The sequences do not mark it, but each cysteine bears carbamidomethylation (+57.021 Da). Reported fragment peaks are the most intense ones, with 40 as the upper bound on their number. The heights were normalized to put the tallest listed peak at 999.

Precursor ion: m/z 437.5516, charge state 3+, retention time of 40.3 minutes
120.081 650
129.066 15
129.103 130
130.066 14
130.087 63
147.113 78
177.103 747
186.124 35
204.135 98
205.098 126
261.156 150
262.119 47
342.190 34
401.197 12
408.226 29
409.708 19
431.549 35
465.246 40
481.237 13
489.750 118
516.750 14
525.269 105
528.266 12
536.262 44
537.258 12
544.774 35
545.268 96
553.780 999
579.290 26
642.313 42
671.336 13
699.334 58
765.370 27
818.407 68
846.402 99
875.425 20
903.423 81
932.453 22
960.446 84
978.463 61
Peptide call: GFGAGRWNGFGGK
Est. probability: 99%
Other possibilities: none close
Theoretical neutral mass: 1309.6316 Da | Precursor mass error: +1.0 ppm | Backbone bonds with an ion: 10 of 12 | Source protein: Oxidized purine nucleoside triphosphate hydrolase (NUDT1, P36639) | Stretches of unproven order: G1-F2, G5-R6
Peaks accounted for:
120.081 650 imm F
129.066 15 internal GA
129.103 130 y1-H2O
130.066 14 n/a
130.087 63 y1-NH3
147.113 78 y1
177.103 747 a2
186.124 35 y2-H2O
204.135 98 y2
205.098 126 b2
261.156 150 y3
262.119 47 b3
342.190 34 internal GAGR
401.197 12 n/a
408.226 29 y4
409.708 19 n/a
431.549 35 precursor-H2O^3+
465.246 40 y5
481.237 13 y9-NH3^2+
489.750 118 y9^2+
516.750 14 n/a
525.269 105 y10^2+
528.266 12 b6-H2O
536.262 44 n/a
537.258 12 n/a
544.774 35 n/a
545.268 96 y11-NH3^2+
553.780 999 y11^2+
579.290 26 y6
642.313 42 n/a
671.336 13 n/a
699.334 58 n/a
765.370 27 y7
818.407 68 a8
846.402 99 b8
875.425 20 a9
903.423 81 b9
932.453 22 n/a
960.446 84 n/a
978.463 61 n/a

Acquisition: Material from Homo sapiens was analysed. The proteins underwent trypsin digestion. Peptides were fragmented with HCD.